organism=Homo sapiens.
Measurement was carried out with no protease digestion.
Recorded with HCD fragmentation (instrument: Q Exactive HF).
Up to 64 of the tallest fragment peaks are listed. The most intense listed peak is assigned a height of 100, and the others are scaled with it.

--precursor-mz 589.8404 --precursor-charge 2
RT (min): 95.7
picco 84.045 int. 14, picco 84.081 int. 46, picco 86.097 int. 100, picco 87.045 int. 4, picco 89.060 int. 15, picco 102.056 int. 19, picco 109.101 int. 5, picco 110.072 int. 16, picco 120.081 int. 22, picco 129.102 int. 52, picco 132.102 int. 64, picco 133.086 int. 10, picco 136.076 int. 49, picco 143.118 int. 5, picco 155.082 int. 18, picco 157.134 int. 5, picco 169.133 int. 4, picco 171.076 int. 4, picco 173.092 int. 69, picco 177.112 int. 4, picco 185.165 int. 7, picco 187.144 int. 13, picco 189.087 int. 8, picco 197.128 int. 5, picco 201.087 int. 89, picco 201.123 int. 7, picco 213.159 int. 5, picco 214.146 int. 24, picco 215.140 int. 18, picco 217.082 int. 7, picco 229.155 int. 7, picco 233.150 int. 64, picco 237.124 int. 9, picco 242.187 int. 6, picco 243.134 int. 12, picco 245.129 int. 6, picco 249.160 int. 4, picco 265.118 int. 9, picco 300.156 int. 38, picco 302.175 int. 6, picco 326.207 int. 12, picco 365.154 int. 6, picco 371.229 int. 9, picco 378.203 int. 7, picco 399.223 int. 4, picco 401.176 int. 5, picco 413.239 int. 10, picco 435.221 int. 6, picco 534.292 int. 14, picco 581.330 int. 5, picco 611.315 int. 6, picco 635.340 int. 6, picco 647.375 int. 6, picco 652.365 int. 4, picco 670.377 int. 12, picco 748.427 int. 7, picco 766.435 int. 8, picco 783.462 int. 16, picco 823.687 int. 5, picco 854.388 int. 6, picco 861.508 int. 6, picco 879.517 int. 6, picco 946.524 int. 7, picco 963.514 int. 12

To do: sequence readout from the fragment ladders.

Precursor neutral mass is 1177.666 Da (m/z 589.8404, charge state 2+).

Starting from water plus a proton (19.018), the y series reads from the C-terminus:
y1 132.102: +113.084 = L/I
y2 233.150: +101.048 = T
y ion 766.435: +533.285 = an unresolved gap
y ion 879.517: +113.082 = L/I
From the end of the y ladder to the whole peptide (MH+): 299.16 = tentatively L/I + W, order unknown

b ions: N-terminus first, starting mass one proton (1.007):
b2 201.087: +200.080 = tentatively A + E, or C + P, order unknown
b3 300.156: +99.069 = V
b4 413.239: +113.083 = L/I
b6 670.377: +257.138 = tentatively E + K, or R + T, order unknown
b7 783.462: +113.085 = L/I
b8 946.524: +163.062 = Y
Last b ion to whole peptide (MH+, less water): 214.14 = tentatively L/I + T, order unknown

These singly charged ions give only part of the sequence: (200.080 Da)VL(257.138 Da)LYTL. Each L may be isoleucine.

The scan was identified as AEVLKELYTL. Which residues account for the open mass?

AE accounts for the 200.080 gap (calc. 200.080).
KE accounts for the 257.138 gap (calc. 257.138).
Its calculated mass is 1177.659 Da, and the precursor gives 1177.666.

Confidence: confident
Ions assigned: 84.045 is Imm-E-H2O | 84.081 is Imm-K-NH3 | 86.097 is Imm-L/I | 102.056 is Imm-E | 132.102 is y1 | 136.076 is Imm-Y | 173.092 is a2 | 185.165 is internal VL-CO | 201.087 is b2 | 213.159 is internal VL | 215.140 is y2-H2O | 233.150 is y2 | 237.124 is internal YT-CO | 242.187 is internal LK | 243.134 is internal EL | 265.118 is internal YT | 300.156 is b3 | 371.229 is internal LKE | 378.203 is y3-H2O | 413.239 is b4 | 534.292 is internal KELY | 652.365 is b6-H2O | 670.377 is b6 | 748.427 is y6-H2O | 766.435 is y6 | 783.462 is b7 | 861.508 is y7-H2O | 879.517 is y7 | 946.524 is b8